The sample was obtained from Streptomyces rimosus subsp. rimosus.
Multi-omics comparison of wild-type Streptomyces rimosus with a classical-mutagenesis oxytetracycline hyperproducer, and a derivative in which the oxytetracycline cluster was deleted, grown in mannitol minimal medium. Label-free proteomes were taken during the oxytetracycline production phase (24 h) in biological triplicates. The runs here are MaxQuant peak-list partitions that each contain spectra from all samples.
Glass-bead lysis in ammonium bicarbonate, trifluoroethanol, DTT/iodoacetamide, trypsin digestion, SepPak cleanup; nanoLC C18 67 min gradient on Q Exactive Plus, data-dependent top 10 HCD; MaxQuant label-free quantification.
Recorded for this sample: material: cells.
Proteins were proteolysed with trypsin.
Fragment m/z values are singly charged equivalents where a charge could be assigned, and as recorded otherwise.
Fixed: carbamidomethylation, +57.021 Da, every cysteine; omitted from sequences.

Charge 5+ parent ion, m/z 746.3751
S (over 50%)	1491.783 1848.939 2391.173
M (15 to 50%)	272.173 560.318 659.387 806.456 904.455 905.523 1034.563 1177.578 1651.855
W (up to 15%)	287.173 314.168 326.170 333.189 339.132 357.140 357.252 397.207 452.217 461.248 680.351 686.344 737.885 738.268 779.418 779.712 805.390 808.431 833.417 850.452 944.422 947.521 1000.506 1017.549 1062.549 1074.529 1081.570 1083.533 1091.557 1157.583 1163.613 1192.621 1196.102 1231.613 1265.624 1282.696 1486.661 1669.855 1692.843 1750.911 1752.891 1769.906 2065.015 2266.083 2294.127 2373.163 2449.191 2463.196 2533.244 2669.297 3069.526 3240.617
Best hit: GSTELAVWTLHAAPGATSEPHSLNHEEVFVVQTGR (confidence 99%)
Modified residues: none; Elemental formula: C164H251N47O53; Monoisotopic mass: 3726.8390 Da; Precursor error: +0.0 ppm; Backbone bonds with an ion: 17 of 34; Species: Streptomyces rimosus
Matched peaks: 333.189 y3, 461.248 y4, 560.318 y5, 659.387 y6, 806.456 y7, 905.523 y8, 1034.563 y9, 1163.613 y10, 1848.939 y16, 2065.015 y18, 1083.533 y19^2, 2294.127 y21, 2391.173 y22, 1196.102 y22^2, 1231.613 y23^2, 2533.244 y24, 3240.617 y30, 1157.583 b23^2, 1017.549 y9-NH3, 1074.529 y19-H2O^2, 2373.163 y22-H2O, 357.140 b4-H2O, 686.344 int. PHSLNH